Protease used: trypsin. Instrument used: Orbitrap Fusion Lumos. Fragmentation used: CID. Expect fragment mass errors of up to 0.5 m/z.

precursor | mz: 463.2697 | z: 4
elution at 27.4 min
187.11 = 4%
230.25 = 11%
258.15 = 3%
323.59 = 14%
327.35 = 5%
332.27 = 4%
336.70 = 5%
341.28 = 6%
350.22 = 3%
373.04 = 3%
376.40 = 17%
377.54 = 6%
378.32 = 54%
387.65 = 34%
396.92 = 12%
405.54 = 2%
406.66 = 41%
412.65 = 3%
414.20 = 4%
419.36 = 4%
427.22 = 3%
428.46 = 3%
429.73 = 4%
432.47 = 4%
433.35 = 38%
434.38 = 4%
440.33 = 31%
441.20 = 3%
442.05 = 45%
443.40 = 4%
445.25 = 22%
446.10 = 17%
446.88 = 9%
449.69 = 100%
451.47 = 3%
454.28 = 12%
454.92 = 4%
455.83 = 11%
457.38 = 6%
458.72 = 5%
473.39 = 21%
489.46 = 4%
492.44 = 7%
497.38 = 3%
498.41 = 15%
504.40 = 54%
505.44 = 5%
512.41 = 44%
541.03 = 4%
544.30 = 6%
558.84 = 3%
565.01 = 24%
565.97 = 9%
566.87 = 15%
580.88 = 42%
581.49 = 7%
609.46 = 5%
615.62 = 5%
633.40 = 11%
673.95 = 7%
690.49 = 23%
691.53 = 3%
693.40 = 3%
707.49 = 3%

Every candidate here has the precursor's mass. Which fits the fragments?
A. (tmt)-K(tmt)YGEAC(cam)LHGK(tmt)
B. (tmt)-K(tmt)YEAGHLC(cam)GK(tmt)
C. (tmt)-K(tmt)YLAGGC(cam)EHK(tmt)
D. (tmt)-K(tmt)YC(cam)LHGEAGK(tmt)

D, namely (tmt)-K(tmt)YC(cam)LHGEAGK(tmt). b and y ions that find a matching peak: 6 for A, 6 for B, 5 for C and 16 for D.

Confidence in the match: 99%
Peak assignments: 376.40 = y1 | 433.35 = y2 | 504.40 = y3 | 633.40 = y4 | 690.49 = y5 | 455.83 = b3(2+) | 512.41 = b4(2+) | 580.88 = b5(2+) | 387.65 = b5(3+) | 609.46 = b6(2+) | 406.66 = b6(3+) | 673.95 = b7(2+) | 449.69 = b7(3+) | 473.39 = b8(3+) | 377.54 = y1+i | 434.38 = y2+i | 505.44 = y3+i | 691.53 = y5+i